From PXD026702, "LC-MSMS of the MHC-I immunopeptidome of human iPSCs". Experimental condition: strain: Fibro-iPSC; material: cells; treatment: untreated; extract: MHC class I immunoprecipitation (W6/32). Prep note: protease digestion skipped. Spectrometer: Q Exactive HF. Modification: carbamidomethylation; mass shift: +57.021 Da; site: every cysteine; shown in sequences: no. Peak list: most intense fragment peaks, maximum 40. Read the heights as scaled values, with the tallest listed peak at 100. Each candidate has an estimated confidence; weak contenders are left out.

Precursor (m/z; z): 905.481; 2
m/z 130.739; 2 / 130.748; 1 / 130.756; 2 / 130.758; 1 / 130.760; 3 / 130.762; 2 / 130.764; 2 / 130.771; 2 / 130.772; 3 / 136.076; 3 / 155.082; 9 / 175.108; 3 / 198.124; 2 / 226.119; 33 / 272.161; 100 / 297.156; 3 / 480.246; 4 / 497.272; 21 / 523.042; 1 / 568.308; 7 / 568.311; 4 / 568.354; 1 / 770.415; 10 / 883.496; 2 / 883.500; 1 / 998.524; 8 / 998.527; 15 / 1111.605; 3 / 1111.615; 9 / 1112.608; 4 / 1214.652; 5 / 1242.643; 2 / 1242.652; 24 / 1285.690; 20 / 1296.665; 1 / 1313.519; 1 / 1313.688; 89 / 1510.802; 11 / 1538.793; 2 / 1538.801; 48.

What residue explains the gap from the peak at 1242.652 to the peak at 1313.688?
Peak-to-peak difference 71.036; matches alanine (A), residue mass 71.037.

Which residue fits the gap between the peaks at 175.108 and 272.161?
Gap: 97.053 | Match: proline (P) | Residue mass: 97.053

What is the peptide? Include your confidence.
LARNLSDIDLMAPQPGV
Probability: 99%
Runners-up: none

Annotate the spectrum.
155.082 [int(PG)]; 175.108 [y2]; 198.124 [int(PQ-CO)]; 226.119 [int(PQ)]; 272.161 [y3]; 297.156 [int(APQ)]; 480.246 [y5-NH3]; 497.272 [y5]; 568.308 [y6]; 568.354 [b5]; 770.415 [b7]; 883.500 [b8]; 998.527 [b9]; 1111.615 [b10]; 1112.608 [b10 isotope]; 1214.652 [a11]; 1242.652 [b11]; 1285.690 [a12]; 1296.665 [b12-NH3]; 1313.688 [b12]; 1510.802 [a14]; 1538.801 [b14]

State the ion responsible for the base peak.
The peak at m/z 272.161 is the ion y3, which here means the last 3 residues (PGV), charge 1+.

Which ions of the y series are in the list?
y2, y3, y5 and y6.

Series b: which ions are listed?
b5, b7, b8, b9, b10, b11, b12 and b14.